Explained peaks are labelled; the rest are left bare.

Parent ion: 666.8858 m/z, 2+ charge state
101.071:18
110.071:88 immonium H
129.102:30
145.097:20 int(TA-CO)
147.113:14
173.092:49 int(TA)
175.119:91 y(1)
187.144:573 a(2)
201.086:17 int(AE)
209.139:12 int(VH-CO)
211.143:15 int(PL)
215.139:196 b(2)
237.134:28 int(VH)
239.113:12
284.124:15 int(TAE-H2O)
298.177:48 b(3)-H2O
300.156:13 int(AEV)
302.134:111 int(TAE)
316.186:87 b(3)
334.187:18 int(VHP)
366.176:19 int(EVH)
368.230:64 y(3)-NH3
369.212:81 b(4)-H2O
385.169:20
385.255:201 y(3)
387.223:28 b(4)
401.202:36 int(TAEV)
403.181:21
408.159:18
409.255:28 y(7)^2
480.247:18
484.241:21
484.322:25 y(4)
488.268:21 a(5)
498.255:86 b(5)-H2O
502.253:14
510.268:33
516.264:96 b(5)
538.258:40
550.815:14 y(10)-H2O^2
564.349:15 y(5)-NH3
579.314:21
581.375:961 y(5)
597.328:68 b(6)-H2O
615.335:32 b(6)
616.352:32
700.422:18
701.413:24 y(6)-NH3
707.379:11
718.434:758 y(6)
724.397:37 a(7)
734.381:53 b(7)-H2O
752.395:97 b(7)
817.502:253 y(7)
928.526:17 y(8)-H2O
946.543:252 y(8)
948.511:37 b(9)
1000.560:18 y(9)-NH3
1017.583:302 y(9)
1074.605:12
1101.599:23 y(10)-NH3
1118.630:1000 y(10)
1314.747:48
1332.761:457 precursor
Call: TITAEVHPVPLR, probability 99%
Chemical formula: C60H101N17O17; Precursor error: +0.7 ppm; Residues the ladder does not order: T1-I2, P10-L11

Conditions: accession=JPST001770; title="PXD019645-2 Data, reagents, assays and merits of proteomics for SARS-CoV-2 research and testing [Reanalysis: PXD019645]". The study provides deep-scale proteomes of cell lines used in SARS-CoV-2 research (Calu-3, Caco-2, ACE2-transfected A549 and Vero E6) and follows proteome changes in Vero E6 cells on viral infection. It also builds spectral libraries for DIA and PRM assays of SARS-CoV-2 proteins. The proteins underwent trypsin digestion. Data acquired on Orbitrap Fusion Lumos.